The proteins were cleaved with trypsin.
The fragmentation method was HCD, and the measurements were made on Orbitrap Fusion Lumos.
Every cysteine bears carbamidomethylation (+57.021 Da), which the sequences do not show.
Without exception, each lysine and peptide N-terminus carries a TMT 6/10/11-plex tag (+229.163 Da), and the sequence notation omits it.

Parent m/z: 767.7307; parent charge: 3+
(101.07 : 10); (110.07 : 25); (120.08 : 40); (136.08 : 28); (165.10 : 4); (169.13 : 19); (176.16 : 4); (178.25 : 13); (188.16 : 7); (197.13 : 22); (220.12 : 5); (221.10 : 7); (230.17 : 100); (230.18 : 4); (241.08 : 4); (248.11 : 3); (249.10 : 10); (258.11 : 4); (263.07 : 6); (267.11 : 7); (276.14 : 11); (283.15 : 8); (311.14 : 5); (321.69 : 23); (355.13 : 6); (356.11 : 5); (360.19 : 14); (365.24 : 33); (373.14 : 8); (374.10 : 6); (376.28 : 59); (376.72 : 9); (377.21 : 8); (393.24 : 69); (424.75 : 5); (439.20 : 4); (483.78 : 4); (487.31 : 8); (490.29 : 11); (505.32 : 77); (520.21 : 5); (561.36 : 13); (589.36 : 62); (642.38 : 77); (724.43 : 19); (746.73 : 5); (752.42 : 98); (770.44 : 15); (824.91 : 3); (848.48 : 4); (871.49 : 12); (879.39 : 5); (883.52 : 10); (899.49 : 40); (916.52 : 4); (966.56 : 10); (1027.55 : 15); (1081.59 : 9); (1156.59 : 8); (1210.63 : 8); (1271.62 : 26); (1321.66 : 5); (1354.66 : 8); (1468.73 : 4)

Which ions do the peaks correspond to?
[(376.28, "y1 +K"), (505.32, "y2 +E"), (642.38, "y3 +H"), (321.69, "y3(2+)"), (770.44, "y4 +Q"), (883.52, "y5 +L"), (393.24, "b1 +Y"), (490.29, "b2 +P"), (589.36, "b3 +V"), (752.42, "b4 +Y"), (899.49, "b5 +F"), (1027.55, "b6 +Q"), (1156.59, "b7 +E"), (1271.62, "b8 +D"), (487.31, "y2-H2O"), (376.72, "y4-H2O(2+)"), (377.21, "y4-NH3(2+)"), (966.56, "y6-CH4SO"), (1081.59, "y7-CH4SO"), (1210.63, "y8-CH4SO"), (1354.66, "b9-CH4SO"), (365.24, "a1"), (561.36, "a3"), (724.43, "a4"), (871.49, "a5"), (169.13, "PV-CO internal"), (197.13, "PV internal"), (249.10, "HE-H2O internal"), (258.11, "QE internal"), (263.07, "DM(ox) internal"), (267.11, "HE internal"), (276.14, "FQ internal"), (283.15, "YF-CO internal"), (311.14, "YF internal"), (355.13, "QED-H2O internal"), (360.19, "PVY internal"), (373.14, "QED internal"), (439.20, "YFQ internal"), (520.21, "FQED internal"), (101.07, "immonium Q"), (110.07, "immonium H"), (120.08, "immonium F"), (136.08, "immonium Y"), (230.17, "tag ion")]

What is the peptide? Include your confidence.
YPVYFQEDM(ox)LQHEK (confident)

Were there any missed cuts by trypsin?
The peptide contains none.

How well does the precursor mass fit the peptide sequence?
Using the theoretical m/z of 767.7257, one obtains an error of +6.5 ppm.